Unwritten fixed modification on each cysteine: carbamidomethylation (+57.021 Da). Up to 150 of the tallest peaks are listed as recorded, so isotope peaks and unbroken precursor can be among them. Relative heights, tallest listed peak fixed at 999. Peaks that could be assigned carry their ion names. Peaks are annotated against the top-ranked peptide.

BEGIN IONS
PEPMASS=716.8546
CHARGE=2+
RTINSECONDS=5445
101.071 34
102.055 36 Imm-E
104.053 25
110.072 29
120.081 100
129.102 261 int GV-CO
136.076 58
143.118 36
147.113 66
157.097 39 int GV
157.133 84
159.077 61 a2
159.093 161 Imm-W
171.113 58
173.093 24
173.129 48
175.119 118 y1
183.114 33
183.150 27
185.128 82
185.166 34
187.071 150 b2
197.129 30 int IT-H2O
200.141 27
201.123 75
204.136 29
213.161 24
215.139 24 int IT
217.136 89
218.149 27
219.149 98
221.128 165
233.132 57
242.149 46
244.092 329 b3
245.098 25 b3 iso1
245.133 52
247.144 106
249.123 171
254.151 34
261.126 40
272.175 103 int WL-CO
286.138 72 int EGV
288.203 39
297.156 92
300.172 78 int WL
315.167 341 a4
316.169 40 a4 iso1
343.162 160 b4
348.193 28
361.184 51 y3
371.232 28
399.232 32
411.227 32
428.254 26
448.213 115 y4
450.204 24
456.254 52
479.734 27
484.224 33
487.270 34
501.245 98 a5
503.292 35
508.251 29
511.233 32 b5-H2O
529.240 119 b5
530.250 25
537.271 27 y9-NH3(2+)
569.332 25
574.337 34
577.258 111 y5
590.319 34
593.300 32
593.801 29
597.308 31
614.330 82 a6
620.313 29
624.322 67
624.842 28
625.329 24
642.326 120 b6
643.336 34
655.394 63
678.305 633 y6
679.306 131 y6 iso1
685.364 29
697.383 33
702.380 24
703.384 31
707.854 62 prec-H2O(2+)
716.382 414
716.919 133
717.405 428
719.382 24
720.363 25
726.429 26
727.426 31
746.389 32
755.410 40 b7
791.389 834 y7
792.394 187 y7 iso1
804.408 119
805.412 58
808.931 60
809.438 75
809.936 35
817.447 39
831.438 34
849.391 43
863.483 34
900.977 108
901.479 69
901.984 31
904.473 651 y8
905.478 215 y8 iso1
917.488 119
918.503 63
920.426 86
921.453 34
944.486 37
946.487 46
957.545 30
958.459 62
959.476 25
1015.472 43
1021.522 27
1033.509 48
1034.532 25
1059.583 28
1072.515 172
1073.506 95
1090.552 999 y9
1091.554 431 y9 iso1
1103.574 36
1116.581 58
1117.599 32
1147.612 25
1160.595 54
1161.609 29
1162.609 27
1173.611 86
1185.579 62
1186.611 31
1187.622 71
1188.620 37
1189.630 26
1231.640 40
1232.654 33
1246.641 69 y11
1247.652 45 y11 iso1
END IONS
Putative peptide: GEGVWLITESGER 99%
Modifications: none | Explained intensity: 53% | Precursor neutral mass: 1431.695 Da
Likely interfering peptide: LSAGWITQEDLAK, charge 2, m/z 716.37; its peaks: y1 147.113, b2 201.123, y2 218.149, y7 804.408, y8 917.488, y9 1103.574, y10 1160.595

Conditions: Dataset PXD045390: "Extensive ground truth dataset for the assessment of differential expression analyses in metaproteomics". Protein cleavage by trypsin. Acquired on Orbitrap Exploris 480 with HCD.